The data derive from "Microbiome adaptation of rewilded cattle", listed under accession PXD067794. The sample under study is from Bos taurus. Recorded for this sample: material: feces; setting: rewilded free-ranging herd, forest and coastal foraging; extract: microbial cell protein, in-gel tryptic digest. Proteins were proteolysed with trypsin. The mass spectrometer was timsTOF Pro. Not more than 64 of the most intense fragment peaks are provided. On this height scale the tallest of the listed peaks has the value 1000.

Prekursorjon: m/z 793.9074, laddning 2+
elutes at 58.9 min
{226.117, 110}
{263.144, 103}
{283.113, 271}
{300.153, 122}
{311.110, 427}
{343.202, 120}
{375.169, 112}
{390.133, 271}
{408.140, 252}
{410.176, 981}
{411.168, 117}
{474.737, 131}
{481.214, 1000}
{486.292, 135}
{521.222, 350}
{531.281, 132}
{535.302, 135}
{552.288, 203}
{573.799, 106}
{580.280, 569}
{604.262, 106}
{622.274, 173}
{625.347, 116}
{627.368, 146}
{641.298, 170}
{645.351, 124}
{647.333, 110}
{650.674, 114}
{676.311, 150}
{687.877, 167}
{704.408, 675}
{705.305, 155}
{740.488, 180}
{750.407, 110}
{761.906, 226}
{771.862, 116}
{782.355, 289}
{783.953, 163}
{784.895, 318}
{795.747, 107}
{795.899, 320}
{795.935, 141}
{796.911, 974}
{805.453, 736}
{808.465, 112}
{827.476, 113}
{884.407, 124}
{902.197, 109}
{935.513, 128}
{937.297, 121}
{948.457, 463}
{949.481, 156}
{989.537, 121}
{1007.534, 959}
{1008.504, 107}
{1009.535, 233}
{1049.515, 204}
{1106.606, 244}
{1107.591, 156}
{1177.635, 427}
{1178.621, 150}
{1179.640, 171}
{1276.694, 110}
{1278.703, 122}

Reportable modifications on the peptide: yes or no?
Reportable modification: yes; oxidation on M1 and oxidation on W6.

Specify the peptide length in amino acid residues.
Residue count: 13.

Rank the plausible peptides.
{"M(ox)YVAVW(ox)TPYGVIR": 0.90}

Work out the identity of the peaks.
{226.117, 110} ?
{263.144, 103} ?
{283.113, 271} a2
{300.153, 122} ?
{311.110, 427} b2
{343.202, 120} ?
{375.169, 112} ?
{390.133, 271} ?
{408.140, 252} ?
{410.176, 981} b3
{411.168, 117} ?
{474.737, 131} ?
{481.214, 1000} b4
{486.292, 135} ?
{521.222, 350} ?
{531.281, 132} ?
{535.302, 135} ?
{552.288, 203} a5
{573.799, 106} ?
{580.280, 569} b5
{604.262, 106} ?
{622.274, 173} ?
{625.347, 116} ?
{627.368, 146} ?
{641.298, 170} ?
{645.351, 124} ?
{647.333, 110} ?
{650.674, 114} ?
{676.311, 150} ?
{687.877, 167} ?
{704.408, 675} y6
{705.305, 155} ?
{740.488, 180} ?
{750.407, 110} ?
{761.906, 226} precursor-CH4SO++
{771.862, 116} ?
{782.355, 289} b6
{783.953, 163} ?
{784.895, 318} precursor-H2O++
{795.747, 107} ?
{795.899, 320} ?
{795.935, 141} ?
{796.911, 974} ?
{805.453, 736} y7
{808.465, 112} ?
{827.476, 113} ?
{884.407, 124} ?
{902.197, 109} ?
{935.513, 128} ?
{937.297, 121} ?
{948.457, 463} ?
{949.481, 156} ?
{989.537, 121} y8-H2O
{1007.534, 959} y8
{1008.504, 107} ?
{1009.535, 233} ?
{1049.515, 204} ?
{1106.606, 244} y9
{1107.591, 156} ?
{1177.635, 427} y10
{1178.621, 150} ?
{1179.640, 171} ?
{1276.694, 110} y11
{1278.703, 122} ?

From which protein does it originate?
Coagulation factor XIII A chain (F13A1, P12260), residues 160 to 172.

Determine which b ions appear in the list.
b2, b3, b4, b5 and b6.